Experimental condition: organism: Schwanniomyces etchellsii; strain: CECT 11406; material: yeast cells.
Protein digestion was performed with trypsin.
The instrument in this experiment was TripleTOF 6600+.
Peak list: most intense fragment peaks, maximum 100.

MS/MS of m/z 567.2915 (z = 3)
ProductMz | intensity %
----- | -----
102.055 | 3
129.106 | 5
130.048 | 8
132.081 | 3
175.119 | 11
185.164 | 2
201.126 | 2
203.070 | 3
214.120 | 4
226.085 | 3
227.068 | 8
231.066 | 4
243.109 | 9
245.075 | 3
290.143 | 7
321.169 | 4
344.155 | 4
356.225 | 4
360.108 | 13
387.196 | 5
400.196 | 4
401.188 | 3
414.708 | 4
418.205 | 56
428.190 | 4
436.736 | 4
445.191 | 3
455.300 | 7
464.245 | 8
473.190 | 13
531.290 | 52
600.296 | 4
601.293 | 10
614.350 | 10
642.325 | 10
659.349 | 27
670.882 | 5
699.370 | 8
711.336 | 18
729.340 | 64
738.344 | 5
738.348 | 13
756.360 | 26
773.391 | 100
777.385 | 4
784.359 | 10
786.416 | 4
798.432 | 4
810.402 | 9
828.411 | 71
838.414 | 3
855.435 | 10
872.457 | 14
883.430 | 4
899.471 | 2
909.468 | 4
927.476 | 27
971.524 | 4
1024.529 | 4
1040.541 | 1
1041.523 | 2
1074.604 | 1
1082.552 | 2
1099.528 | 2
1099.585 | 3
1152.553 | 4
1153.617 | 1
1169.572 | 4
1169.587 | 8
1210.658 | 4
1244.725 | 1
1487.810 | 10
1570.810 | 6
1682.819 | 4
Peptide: [+42.0106]-SDDLKQVVNQLQDR
Confidence: firm
Modifications: acetylation on the N-terminus; Molecular formula: C70H118N22O27; Share of listed intensity explained: 84%; Bonds covered: 13 of 13; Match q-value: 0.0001; Stretches of unproven order: none
Ions assigned:
mz,ion
175.119,y1
290.143,y2
418.205,y3
531.290,y4
659.349,y5
773.391,y6
387.196,y6++
872.457,y7
436.736,y7++
971.524,y8
1099.585,y9
614.350,y10++
670.882,y11++
1570.810,y13
130.048,b1
245.075,b2
360.108,b3
473.190,b4
601.293,b5
729.340,b6
828.411,b7
414.708,b7++
927.476,b8
464.245,b8++
1041.523,b9
1169.572,b10
400.196,y3-H2O
642.325,y5-NH3
321.169,y5-H2O++
756.360,y6-NH3
855.435,y7-NH3
1082.552,y9-NH3
1210.658,y10-NH3
777.385,y13-NH3++
227.068,b2-H2O
711.336,b6-H2O
810.402,b7-H2O
909.468,b8-H2O
1152.553,b10-NH3
102.055,a1
445.191,a4
214.120,internal VN
243.109,internal NQ
455.300,internal KQVV